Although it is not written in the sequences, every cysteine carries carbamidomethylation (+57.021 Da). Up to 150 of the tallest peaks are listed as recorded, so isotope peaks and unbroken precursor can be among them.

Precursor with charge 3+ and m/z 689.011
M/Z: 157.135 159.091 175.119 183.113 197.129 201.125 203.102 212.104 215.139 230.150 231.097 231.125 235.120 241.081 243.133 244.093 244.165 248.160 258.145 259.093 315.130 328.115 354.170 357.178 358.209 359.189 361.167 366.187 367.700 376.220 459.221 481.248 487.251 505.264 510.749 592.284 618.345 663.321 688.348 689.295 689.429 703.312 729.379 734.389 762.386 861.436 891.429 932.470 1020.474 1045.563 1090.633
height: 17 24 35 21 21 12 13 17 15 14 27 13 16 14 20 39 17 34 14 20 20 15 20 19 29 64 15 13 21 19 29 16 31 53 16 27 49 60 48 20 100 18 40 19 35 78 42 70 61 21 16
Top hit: [-17.0265]-QKHSQAVEELADQLEQTK
Estimated confidence: near certain, 99%
Not ruled out: none close
PTMs: cyclisation to pyroglutamate on the N-terminus | Formula: C87H141N25O33 | Intensity explained: 62% | Cleavages seen: 11 of 17 | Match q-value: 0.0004 | Organism: Mus musculus | Order not shown by the fragments: Q1-Q5, D12-Q13, T17-K18
Assignments:
* 215.139 = internal EL-28
* 230.150 = y2-18
* 231.097 = internal EE-28
* 241.081 = internal EE-18
* 243.133 = internal EL
* 244.093 = internal DQ
* 248.160 = y2
* 259.093 = internal EE
* 315.130 = internal ADQ
* 357.178 = internal DQL
* 358.209 = y3-18
* 359.189 = b3-18
* 376.220 = y3
* 487.251 = y4-18
* 505.264 = y4
* 510.749 = b9^2
* 592.284 = b5
* 618.345 = y5
* 663.321 = b6
* 729.379 = y6-17
* 762.386 = b7
* 861.436 = y7
* 891.429 = b8
* 932.470 = y8
* 1020.474 = b9
* 1045.563 = y9

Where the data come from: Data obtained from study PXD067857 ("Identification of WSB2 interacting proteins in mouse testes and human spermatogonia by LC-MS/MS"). The study covers Homo sapiens and Mus musculus. Conditions of this sample: material: testis lysate; treatment: anti-WSB2 pull-down. Digest: trypsin. The spectra were recorded on Orbitrap Fusion Lumos. Fragments with a clear isotope pattern were recalculated as singly charged ions.